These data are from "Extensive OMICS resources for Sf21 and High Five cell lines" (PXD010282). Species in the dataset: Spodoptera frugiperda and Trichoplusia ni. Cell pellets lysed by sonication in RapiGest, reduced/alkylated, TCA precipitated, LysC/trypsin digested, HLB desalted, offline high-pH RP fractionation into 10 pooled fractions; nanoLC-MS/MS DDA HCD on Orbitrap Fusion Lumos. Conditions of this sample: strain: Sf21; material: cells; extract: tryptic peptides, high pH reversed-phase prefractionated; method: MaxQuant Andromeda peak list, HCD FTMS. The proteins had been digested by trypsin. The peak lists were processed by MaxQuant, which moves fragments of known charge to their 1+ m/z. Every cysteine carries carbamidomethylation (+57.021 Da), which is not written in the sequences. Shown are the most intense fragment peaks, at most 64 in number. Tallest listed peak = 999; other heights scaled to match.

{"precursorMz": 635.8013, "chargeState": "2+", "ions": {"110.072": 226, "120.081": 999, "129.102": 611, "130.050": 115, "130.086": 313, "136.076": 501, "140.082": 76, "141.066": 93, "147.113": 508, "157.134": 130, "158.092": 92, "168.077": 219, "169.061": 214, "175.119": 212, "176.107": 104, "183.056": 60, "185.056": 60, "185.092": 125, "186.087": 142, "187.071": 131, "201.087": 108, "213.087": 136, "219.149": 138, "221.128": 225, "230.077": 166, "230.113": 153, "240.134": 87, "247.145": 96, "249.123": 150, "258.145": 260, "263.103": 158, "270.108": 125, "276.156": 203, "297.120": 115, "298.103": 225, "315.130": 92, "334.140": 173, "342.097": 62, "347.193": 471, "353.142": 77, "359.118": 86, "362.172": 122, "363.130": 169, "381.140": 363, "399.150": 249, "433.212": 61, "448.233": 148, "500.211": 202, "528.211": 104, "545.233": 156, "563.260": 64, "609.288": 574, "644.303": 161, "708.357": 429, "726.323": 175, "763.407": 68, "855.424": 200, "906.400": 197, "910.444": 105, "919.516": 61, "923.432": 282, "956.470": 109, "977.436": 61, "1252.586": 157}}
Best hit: QGETFVFDAEK
Match confidence: 99%
Modified residues: none
Formula: C57H83N13O20
Monoisotopic mass: 1269.5877 Da
Mass error: +0.2 ppm
Matched intensity: 64%
Bond coverage: 8 of 10
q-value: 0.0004
Residues the ladder does not order: Q1-G2, F7-D8
Explained peaks: 120.081 immonium F, 129.102 y1-H2O, 130.086 y1-NH3, 147.113 y1, 158.092 a2, 168.077 b2-H2O, 169.061 b2-NH3, 186.087 b2, 187.071 int GE, 201.087 int AE, 219.149 int FV-CO, 221.128 int TF-CO, 247.145 int FV, 249.123 int TF, 258.145 y2-H2O, 263.103 int FD, 276.156 y2, 297.120 b3-H2O, 298.103 b3-NH3, 315.130 b3, 334.140 int FDA, 347.193 y3, 362.172 int VFD, 399.150 b4-NH3, 433.212 int VFDA, 545.233 b5-H2O, 563.260 y10-NH3^2, 609.288 y5, 644.303 b6-H2O, 708.357 y6, 855.424 y7, 906.400 b8-H2O, 956.470 y8, 977.436 b9-H2O